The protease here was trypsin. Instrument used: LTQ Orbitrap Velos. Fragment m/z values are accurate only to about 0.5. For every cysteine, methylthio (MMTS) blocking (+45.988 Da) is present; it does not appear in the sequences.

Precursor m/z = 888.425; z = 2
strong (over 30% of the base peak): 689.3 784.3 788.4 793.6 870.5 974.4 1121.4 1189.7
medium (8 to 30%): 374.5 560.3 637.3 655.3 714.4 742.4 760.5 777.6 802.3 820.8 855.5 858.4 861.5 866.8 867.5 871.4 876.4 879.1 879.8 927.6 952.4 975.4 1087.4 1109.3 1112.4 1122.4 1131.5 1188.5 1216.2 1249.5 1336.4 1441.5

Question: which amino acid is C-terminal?
K, lysine.

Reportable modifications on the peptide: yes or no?
No, none to report.

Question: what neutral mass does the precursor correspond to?
M = (m/z − 1.00728) × 2 = 1774.835 Da.

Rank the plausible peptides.
EYFSQFGEVESVNIK
P(correct): 99%

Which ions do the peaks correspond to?
560.3  y5
637.3  b5-H2O
655.3  b5
689.3  y6
742.4  y13(2+)
784.3  b6-H2O
788.4  y7
802.3  b6
974.4  y9
975.4  y9+i
1087.4  b9
1121.4  y10
1122.4  y10+i
1188.5  a10
1249.5  y11